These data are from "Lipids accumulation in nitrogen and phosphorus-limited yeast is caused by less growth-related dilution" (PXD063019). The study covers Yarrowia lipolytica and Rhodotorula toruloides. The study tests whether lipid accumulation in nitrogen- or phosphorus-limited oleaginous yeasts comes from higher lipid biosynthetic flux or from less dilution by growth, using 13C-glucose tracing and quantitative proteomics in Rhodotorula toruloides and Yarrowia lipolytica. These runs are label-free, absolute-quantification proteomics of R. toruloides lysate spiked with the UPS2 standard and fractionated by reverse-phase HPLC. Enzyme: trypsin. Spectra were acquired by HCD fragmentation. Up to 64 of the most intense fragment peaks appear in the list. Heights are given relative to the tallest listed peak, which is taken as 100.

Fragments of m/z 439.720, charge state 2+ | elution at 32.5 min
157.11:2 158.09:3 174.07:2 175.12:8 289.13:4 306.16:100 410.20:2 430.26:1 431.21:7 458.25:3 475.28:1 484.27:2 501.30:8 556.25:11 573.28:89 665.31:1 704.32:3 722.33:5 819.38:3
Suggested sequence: RGMLDMR (confidence 99%)
Theoretical neutral mass: 877.4262 Da
Share of listed intensity explained: 93%
Bonds covered: 5 of 6
Measured neutral mass: 877.425 Da
Stretches of unproven order: M3-L4
Assigned peaks: 175.12 y1, 306.16 y2, 665.31 y5, 722.33 y6, 458.25 b4, 573.28 b5, 704.32 b6, 157.11 y1-H2O, 158.09 y1-NH3, 289.13 y2-NH3, 556.25 b5-NH3, 430.26 a4, 431.21 p-NH3^2